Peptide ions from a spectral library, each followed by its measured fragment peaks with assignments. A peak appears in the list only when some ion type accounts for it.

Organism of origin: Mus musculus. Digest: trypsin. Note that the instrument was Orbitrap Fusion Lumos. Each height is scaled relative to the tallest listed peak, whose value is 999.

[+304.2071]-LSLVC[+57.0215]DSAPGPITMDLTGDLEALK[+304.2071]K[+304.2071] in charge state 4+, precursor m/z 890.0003
155.081=235 (PG internal)
183.148=263 (PI-CO internal)
211.143=71 (PI internal)
252.133=101 (PGP internal)
276.064=145 (C[+57.0215]D internal)
305.213=107 (whole tag)
312.190=55 (PIT internal)
348.121=70 (TMD internal)
365.217=133 (PGPI internal)
390.302=54 (a1)
418.297=314 (b1)
451.318=522 (y1)
466.264=54 (PGPIT internal)
487.318=69 (b2-H2O)
505.329=362 (b2)
534.373=66 (y4 2+)
558.257=52 (PITMD internal)
590.418=95 (a3)
600.402=122 (b3-H2O)
618.412=854 (b3)
717.481=999 (b4)
877.510=85 (b5)
883.619=97 (y2)
992.537=328 (b6)
996.703=104 (y3)
1061.557=156 (b7-H2O)
1067.739=127 (y4)
1079.569=289 (b7)
1122.611=70 (a8)
1132.595=172 (b8-H2O)
1150.606=297 (b8)
1196.781=130 (y5)
1309.866=266 (y6)
1481.912=263 (y8)
1582.960=254 (y9)
1696.045=170 (y10)
1811.069=173 (y11)
1942.110=186 (y12)
2025.148=61 (y13-H2O)
2043.161=186 (y13)
2253.285=108 (y15)
2407.366=318 (y17)
Match confidence: firm

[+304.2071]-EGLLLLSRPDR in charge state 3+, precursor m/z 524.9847
175.119=529 (y1)
305.214=152 (whole tag)
370.171=66 (y3-NH3)
387.198=153 (y3)
420.243=50 (y7-NH3 2+)
434.256=66 (b1)
491.277=163 (b2)
518.980=41 (precursor-H2O 3+)
519.310=51 (precursor-NH3 3+)
576.367=97 (a3)
604.361=401 (b3)
612.319=49 (y5-H2O)
613.304=214 (y5-NH3)
699.912=116 (b10 2+)
717.445=291 (b4)
726.387=242 (y6-NH3)
830.528=91 (b5)
838.487=44 (y7-H2O)
839.471=208 (y7-NH3)
952.555=137 (y8-NH3)
1122.660=139 (y10-NH3)
1139.687=245 (y10)
1572.937=999 (precursor)
Match confidence: firm

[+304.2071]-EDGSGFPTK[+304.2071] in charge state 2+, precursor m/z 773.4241
120.080=79 (immonium F)
305.214=360 (whole tag)
406.261=128 (a1)
434.256=267 (b1)
451.319=605 (y1)
549.283=373 (b2)
552.367=118 (y2)
606.304=86 (b3)
649.419=999 (y3)
665.341=91 (a4)
693.337=133 (b4)
732.347=74 (b5-H2O)
750.357=480 (b5)
796.487=119 (y4)
853.508=72 (y5)
869.430=518 (a6)
897.425=520 (b6)
997.560=147 (y7)
Match confidence: firm